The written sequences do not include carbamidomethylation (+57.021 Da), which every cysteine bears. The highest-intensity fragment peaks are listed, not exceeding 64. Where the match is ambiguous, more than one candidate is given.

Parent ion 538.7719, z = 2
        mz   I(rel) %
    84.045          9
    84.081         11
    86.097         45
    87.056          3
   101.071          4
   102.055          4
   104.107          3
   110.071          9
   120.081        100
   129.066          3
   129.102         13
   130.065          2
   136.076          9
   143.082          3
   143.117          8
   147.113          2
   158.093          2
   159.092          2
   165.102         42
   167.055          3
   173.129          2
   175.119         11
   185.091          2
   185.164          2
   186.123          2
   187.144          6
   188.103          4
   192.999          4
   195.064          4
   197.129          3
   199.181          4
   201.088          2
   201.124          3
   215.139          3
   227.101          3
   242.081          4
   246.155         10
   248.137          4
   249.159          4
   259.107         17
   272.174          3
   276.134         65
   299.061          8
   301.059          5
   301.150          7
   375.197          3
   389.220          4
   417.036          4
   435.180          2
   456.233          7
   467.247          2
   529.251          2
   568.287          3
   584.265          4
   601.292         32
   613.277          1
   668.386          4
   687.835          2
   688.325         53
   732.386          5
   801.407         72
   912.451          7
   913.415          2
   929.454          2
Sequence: FQISPEEAR
Probability correct: 99%
Modifications: none | Molecular formula: C47H73N13O16 | Theoretical neutral mass: 1075.5298 Da | Precursor error: -0.5 ppm | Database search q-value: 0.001 | Observed mass: 1075.529 Da | Residues whose order the peaks leave open: F1-Q2, P5-E6
Annotation: y1+ +R (175.12), y2+ +A (246.16), y3+ +E (375.20), y5+ +PE (601.29), y5++ (301.15), y6+ +S (688.33), y7+ +I (801.41), b2+ +FQ (276.13), b3+ +I (389.22), y1-NH3+ (158.09), y5-NH3+ (584.27), y8-H2O++ (456.23), b2-NH3+ (259.11), a2+ (248.14), int(IS-CO) (173.13), int(SP) (185.09), int(EA) (201.09), int(IS) (201.12), int(PE) (227.10), Imm-E-H2O (84.05), Imm-L/I (86.10), Imm-Q (101.07), Imm-E (102.06), Imm-F (120.08)

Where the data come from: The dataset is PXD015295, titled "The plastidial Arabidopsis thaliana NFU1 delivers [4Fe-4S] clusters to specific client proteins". This sample is of Arabidopsis thaliana origin. Sample conditions: material: seedlings; time: 14 days; extract: anti-GFP co-immunoprecipitate. Enzyme used for proteolysis: trypsin. Analysis was carried out on Q Exactive. Processing: isotope clusters collapsed and converted to charge 1; other peaks left as measured.